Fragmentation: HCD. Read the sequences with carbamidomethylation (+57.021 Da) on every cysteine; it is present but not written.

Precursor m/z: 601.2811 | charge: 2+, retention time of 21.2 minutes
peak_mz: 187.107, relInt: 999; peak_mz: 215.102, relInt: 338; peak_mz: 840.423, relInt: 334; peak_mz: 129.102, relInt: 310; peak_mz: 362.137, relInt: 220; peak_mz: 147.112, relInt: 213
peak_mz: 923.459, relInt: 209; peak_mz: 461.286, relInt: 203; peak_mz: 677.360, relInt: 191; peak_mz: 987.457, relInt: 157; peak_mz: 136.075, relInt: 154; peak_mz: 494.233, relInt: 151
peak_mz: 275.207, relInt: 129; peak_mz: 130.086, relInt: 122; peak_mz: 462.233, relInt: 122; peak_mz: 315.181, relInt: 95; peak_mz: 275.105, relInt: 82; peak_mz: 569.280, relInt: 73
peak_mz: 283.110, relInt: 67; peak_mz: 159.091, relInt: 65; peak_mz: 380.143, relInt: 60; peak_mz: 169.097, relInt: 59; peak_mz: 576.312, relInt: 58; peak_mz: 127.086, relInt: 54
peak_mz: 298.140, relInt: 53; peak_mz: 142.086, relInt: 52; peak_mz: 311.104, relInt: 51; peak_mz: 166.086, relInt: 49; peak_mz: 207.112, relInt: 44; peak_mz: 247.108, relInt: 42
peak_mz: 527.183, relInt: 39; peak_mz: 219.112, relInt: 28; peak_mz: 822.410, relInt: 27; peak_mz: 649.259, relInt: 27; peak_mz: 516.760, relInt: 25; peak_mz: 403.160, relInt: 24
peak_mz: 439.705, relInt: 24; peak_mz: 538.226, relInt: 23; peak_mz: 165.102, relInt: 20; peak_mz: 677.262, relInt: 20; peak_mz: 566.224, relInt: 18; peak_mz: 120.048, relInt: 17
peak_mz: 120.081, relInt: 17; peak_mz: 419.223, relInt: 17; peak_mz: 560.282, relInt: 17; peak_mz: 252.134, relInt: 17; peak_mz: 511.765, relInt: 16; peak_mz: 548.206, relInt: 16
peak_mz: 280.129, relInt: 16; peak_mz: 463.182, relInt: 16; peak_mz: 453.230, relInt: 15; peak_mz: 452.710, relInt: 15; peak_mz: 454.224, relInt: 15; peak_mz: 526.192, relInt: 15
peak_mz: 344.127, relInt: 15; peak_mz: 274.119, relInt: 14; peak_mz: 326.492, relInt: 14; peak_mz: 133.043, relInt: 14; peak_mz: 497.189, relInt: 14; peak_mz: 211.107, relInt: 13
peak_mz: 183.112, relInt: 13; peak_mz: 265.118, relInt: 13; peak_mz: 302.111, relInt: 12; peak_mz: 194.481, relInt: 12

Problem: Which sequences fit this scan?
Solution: DVM(ox)YTDWKK
Probability: 0.99

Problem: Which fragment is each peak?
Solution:
187.107 a2
215.102 b2
840.423 y6
129.102 y1-H2O
362.137 b3
147.112 y1
923.459 y7-CH4SO
461.286 y3
677.360 y5
987.457 y7
136.075 imm Y
494.233 y7^2
275.207 y2
130.086 y1-NH3
462.233 y7-CH4SO^2
315.181 WK internal
569.280 precursor-CH4SO^2
283.110 M(ox)Y-CO internal
159.091 imm W
380.143 YTD internal
576.312 y4
298.140 b3-CH4SO
311.104 M(ox)Y internal
247.108 YT-H2O internal
527.183 M(ox)YTD internal
822.410 y6-H2O
403.160 TDW internal
566.224 YTDW internal
344.127 b3-H2O
274.119 DW-CO internal
265.118 YT internal
302.111 DW internal

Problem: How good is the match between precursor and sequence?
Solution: Referenced to the computed m/z of 601.2815, the error is -0.7 ppm.

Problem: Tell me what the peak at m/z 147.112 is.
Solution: m/z 147.112: y1, the last residue (K), charge 1+.

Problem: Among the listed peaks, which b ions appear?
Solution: b2 and b3.